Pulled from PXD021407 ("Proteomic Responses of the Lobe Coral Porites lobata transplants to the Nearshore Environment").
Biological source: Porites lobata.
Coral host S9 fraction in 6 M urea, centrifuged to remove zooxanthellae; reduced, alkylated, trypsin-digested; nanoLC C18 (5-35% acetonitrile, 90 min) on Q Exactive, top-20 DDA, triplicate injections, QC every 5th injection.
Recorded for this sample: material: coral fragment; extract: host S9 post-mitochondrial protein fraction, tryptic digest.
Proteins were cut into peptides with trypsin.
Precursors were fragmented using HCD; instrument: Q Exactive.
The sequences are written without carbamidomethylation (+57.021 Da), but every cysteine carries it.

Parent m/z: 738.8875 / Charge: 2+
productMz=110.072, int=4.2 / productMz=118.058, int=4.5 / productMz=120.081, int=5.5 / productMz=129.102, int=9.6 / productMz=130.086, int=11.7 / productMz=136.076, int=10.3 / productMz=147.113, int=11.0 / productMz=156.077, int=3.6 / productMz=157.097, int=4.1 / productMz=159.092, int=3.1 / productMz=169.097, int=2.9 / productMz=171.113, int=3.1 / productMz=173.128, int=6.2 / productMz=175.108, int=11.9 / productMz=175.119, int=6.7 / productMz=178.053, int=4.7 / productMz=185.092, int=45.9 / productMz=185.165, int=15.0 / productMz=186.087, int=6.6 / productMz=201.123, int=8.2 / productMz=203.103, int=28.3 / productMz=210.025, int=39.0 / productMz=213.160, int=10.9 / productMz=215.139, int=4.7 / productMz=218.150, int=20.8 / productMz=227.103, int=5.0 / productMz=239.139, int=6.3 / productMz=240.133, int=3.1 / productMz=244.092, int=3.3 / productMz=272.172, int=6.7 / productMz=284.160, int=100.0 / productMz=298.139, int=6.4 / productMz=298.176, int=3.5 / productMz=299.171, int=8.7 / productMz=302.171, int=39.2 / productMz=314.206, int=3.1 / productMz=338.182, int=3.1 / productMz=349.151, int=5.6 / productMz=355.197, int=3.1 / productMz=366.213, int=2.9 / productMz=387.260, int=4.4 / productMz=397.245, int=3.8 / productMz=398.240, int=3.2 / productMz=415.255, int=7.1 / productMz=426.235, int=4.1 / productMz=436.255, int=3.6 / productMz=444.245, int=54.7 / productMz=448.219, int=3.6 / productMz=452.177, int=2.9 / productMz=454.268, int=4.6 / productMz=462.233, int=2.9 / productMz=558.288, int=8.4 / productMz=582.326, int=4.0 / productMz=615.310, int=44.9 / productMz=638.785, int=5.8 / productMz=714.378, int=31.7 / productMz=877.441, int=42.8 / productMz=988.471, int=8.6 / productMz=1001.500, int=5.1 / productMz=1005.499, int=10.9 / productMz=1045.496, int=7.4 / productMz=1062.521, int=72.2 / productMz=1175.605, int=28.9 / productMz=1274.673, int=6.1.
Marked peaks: y1-H2O 129.102; y1-NH3 130.086; imm(Y) 136.076; y1 147.113; VG internal 157.097; LG internal 171.113; a2 175.108; b2-H2O 185.092; VL-CO internal 185.165; GQ internal 186.087; y2-NH3 201.123; b2 203.103; VL internal 213.160; y2 218.150; PE internal 227.103; b3-H2O 284.160; PEA internal 298.139; LGQ internal 299.171; b3 302.171; TVL internal 314.206; GQY internal 349.151; a4 387.260; b4-H2O 397.245; VLGQ internal 398.240; b4 415.255; y4-H2O 426.235; y4 444.245; GQYV internal 448.219; b5-H2O 454.268; LGQY internal 462.233; y5 558.288; b6-H2O 582.326; y6 615.310; y7 714.378; y8 877.441; y9-NH3 988.471; y9 1005.499; y10-NH3 1045.496; y10 1062.521; y11 1175.605; y12 1274.673
Proposed peptide: TTVLGQYVGNPEAK - confident, 99%
Chemical formula: C65H105N17O22 | Backbone bonds with an ion: 11 of 13 | Protein's organism: Porites lobata | Observed mass: 1475.760 Da